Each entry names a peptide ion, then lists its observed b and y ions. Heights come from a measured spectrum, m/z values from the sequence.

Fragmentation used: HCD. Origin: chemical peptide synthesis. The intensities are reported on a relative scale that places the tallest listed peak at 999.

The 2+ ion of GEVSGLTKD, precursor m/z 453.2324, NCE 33
(134.045,70) "y1" | (187.071,959) "b2" | (262.140,470) "y2" |
(286.140,100) "b3" | (363.187,410) "y3" | (373.172,30) "b4" |
(476.271,70) "y4" | (533.293,380) "y5" | (620.325,999) "y6" |
(644.325,30) "b7" | (719.393,480) "y7"

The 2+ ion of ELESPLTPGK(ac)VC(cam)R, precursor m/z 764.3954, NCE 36
(175.119,70) "y1" | (243.134,140) "b2" | (372.177,20) "b3" |
(379.703,70) "y6^2+" | (430.226,50) "y7^2+" | (434.218,50) "y3" |
(604.324,10) "y4" | (661.345,80) "y5" | (758.398,999) "y6" |
(859.445,280) "y7" | (972.530,120) "y8" | (1069.582,609) "y9" |
(1156.614,210) "y10" | (1285.657,100) "y11"

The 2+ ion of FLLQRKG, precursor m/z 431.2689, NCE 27
(204.134,10) "y2" | (261.160,220) "b2" | (301.193,160) "y5^2+" |
(357.735,210) "y6^2+" | (360.235,50) "y3" | (374.244,10) "b3" |
(488.294,260) "y4" | (601.378,999) "y5" | (714.462,160) "y6"

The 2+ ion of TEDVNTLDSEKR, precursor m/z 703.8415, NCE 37
(175.119,340) "y1" | (231.098,529) "b2" | (303.214,320) "y2" |
(346.124,999) "b3" | (424.727,20) "y7^2+" | (432.257,40) "y3" |
(445.193,50) "b4" | (481.749,40) "y8^2+" | (519.289,549) "y4" |
(531.283,20) "y9^2+" | (559.236,20) "b5" | (588.796,20) "y10^2+" |
(634.315,390) "y5" | (747.400,360) "y6" | (848.447,400) "y7" |
(962.490,759) "y8" | (1061.559,210) "y9" | (1176.585,340) "y10" |
(1305.628,10) "y11"

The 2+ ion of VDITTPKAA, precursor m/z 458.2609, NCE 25
(161.092,40) "y2" | (215.103,619) "b2" | (289.187,70) "y3" |
(328.187,160) "b3" | (351.213,160) "y7^2+" | (386.240,649) "y4" |
(413.737,20) "b8^2+" | (429.234,100) "b4" | (487.287,500) "y5" |
(530.282,20) "b5" | (588.335,999) "y6" | (701.419,739) "y7" |
(755.430,10) "b7" | (816.446,589) "y8" | (826.467,30) "b8"

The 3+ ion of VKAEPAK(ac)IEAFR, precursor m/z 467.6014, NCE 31
(175.119,160) "y1" | (228.171,50) "b2" | (263.155,20) "b5^2+" |
(299.208,20) "b3" | (318.179,20) "y5^2+" | (322.187,80) "y2" |
(383.727,100) "b7^2+" | (393.224,370) "y3" | (403.232,30) "y6^2+" |
(428.250,190) "b4" | (487.277,100) "y8^2+" | (522.267,999) "y4" |
(596.340,90) "b6" | (635.351,889) "y5" | (651.364,20) "y11^2+" |
(766.446,240) "b7" | (805.457,160) "y6" | (876.494,50) "y7" |
(879.530,30) "b8" | (973.547,40) "y8"

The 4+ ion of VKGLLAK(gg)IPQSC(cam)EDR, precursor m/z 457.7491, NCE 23
(175.119,30) "y1" | (228.171,30) "b2" | (256.184,30) "b5^2+" |
(290.113,30) "y4^2+" | (290.146,50) "y2" | (291.702,10) "b6^2+" |
(333.629,50) "y5^2+" | (388.248,20) "b10^3+" | (397.659,10) "y6^2+" |
(398.276,70) "b4" | (412.771,110) "b7^2+" | (419.188,130) "y3" |
(446.185,999) "y7^2+" | (469.313,220) "b8^2+" | (502.727,150) "y8^2+" |
(511.360,130) "b5" | (517.840,20) "b9^2+" | (576.974,30) "y14^3+" |
(579.219,150) "y4" | (581.869,40) "b10^2+" | (582.397,110) "b6" |
(623.796,190) "y9^2+" | (625.385,10) "b11^2+" | (659.314,140) "y10^2+" |
(666.251,320) "y5" | (794.310,40) "y6" | (824.535,90) "b7" |
(891.362,200) "y7" | (937.619,20) "b8" | (1004.447,10) "y8"

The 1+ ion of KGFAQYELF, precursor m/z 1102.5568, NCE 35
(166.086,130) "y1" | (186.124,130) "b2" | (279.170,210) "y2" |
(333.192,500) "b3" | (404.229,839) "b4" | (408.213,30) "y3" |
(532.288,839) "b5" | (571.276,60) "y4" | (695.351,809) "b6" |
(699.335,30) "y5" | (824.394,999) "b7" | (937.478,609) "b8"

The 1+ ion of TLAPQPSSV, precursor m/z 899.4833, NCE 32
(205.118,40) "y2" | (215.139,70) "b2" | (286.176,60) "b3" |
(292.150,50) "y3" | (383.229,30) "b4" | (389.203,999) "y4" |
(511.287,40) "b5" | (517.262,30) "y5" | (614.314,320) "y6" |
(685.352,80) "y7"

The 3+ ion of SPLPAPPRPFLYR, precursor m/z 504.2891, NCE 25
(185.092,90) "b2" | (298.176,80) "b3" | (523.301,60) "y8^2+" |
(558.819,40) "y9^2+" | (607.346,999) "y10^2+" | (663.888,120) "y11^2+"